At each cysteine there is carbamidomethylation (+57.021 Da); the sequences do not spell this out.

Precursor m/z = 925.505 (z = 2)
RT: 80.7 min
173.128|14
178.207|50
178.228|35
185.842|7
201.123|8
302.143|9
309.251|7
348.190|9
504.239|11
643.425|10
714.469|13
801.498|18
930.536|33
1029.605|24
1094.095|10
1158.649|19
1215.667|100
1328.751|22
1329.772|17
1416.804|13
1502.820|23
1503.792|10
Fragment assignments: y4 643.43; y5 714.47; y6 801.50; y7 930.54; y8 1029.61; y9 1158.65; y10 1215.67; y11 1328.75; y13 1502.82; b2 201.12; b3 348.19; a2 173.13
Top hit: SLFSSIGEVESAK[+114.0429]LIR
Match probability: 0.99
Modified residues: a diglycine remnant of ubiquitin on K13
Formula: C81H136N22O27
Share of listed intensity explained: 63%
Bond coverage: 10 of 15
From protein: ELAV-like protein 1 (ELAVL1, Q15717)
Residues: 38-53
Protein's organism: Homo sapiens
Stretches of unproven order: S1-L2, K13-R16

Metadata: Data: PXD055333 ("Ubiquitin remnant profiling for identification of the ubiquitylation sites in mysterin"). Species sampled: Homo sapiens. Experimental condition: strain: HEK293T; material: cells; genotype: mysterin ATPase mutant (K2426A/K2775A) overexpression; extract: K-ε-GG ubiquitin remnant peptide enrichment. Proteolysis was carried out with trypsin. Spectra were recorded on Orbitrap Fusion Lumos using HCD fragmentation.